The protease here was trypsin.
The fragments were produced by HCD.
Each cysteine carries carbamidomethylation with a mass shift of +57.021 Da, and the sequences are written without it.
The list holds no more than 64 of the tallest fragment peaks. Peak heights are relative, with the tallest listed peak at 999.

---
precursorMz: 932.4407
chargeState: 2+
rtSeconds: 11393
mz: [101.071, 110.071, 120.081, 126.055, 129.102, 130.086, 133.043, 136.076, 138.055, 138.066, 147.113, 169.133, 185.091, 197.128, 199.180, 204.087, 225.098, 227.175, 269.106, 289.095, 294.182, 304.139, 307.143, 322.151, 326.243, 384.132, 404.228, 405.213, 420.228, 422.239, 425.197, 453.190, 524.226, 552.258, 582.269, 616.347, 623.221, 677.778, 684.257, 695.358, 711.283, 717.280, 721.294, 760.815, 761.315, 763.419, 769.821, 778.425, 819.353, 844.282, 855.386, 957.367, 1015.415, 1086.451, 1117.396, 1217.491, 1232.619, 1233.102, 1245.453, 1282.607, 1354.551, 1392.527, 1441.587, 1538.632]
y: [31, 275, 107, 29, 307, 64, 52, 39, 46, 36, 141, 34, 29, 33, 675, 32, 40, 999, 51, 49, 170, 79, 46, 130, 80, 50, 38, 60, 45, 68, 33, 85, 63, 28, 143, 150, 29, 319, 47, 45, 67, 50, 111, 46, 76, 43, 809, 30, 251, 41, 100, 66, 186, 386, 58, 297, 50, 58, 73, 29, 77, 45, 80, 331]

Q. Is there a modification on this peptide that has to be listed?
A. Nope.

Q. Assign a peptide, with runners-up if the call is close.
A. {"LIVPSHMACCLCQFK": "99%"}

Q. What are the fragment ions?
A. 101.071 (Imm-Q), 110.071 (Imm-H), 120.081 (Imm-F), 129.102 (y1-H2O), 130.086 (y1-NH3), 133.043 (Imm-C(cam)), 147.113 (y1), 169.133 (int. VP-CO), 185.091 (int. PS), 197.128 (int. VP), 199.180 (a2), 225.098 (int. SH), 227.175 (b2), 269.106 (int. HM), 289.095 (int. CQ), 294.182 (y2), 304.139 (int. PSH-H2O), 322.151 (int. PSH), 326.243 (b3), 404.228 (y3-H2O), 405.213 (y3-NH3), 422.239 (y3), 453.190 (int. PSHM), 524.226 (int. PSHMA), 582.269 (y4), 677.778 (y10^2), 684.257 (int. PSHMAC), 695.358 (y5), 721.294 (y11^2), 760.815 (y12-H2O^2), 761.315 (y12-NH3^2), 769.821 (y12^2), 778.425 (b7), 819.353 (y13^2), 855.386 (y6), 1015.415 (y7), 1086.451 (y8), 1217.491 (y9), 1282.607 (b11), 1354.551 (y10), 1441.587 (y11), 1538.632 (y12)